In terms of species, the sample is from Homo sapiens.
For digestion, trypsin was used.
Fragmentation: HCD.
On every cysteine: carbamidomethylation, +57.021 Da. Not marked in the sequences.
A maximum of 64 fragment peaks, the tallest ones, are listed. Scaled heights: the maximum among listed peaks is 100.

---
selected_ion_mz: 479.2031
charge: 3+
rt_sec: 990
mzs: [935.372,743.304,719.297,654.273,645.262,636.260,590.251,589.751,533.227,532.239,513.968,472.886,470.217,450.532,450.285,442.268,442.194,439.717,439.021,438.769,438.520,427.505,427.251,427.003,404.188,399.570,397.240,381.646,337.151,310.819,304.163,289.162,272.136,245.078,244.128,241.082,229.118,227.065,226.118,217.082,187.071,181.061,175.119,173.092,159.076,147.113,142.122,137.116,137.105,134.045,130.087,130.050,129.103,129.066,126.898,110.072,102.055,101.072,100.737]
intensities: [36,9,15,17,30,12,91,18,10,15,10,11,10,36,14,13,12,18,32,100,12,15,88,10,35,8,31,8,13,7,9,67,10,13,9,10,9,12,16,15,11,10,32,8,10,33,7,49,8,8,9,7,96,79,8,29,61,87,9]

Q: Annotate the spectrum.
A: 175.12: y1, 289.16: y2, 404.19: y3, 533.23: y4, 590.25: y5, 719.30: y6, 935.37: y8, 532.24: y9++, 589.75: y10++, 654.27: y11++, 129.07: b2, 272.14: y2-NH3, 645.26: y11-H2O++, 101.07: a2, 102.06: imm E

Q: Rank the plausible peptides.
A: GAEDKSEEGEDNR - 0.99

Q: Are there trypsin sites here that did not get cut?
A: It contains 1, located after K5.